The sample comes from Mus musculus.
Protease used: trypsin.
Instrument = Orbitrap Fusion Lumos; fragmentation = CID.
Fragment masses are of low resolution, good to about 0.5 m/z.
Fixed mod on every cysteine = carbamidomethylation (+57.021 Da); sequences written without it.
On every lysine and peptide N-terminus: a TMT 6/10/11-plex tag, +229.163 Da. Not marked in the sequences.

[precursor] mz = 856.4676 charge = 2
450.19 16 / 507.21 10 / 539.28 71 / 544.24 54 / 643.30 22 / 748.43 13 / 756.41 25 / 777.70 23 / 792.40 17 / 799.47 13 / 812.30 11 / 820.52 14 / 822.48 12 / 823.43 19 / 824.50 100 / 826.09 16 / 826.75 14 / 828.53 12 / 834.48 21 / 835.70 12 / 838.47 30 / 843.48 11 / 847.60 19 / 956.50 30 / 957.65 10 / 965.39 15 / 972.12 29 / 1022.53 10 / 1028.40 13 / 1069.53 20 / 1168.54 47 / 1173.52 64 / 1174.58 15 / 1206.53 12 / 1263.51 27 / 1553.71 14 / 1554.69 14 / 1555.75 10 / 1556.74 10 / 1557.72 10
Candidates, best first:
1. AQDVISNTN[Deamidated]YK (prob. 99%)
Modified residues: deamidation on N9
Precursor mass error: +0.7 ppm
Matched intensity: 43%
Bond coverage: 5 of 10
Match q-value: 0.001
Organism: Mus musculus
Residues whose order the peaks leave open: A1-D3, N7-N9, Y10-K11
Peak identities:
y2 539.28
b3 544.24
b4 643.30
b5 756.41
b6 843.48
precursor-18(2+) 847.60
y6 956.50
y6 isotope 957.65
y7 1069.53
y8 1168.54
b9 1173.52
b9 isotope 1174.58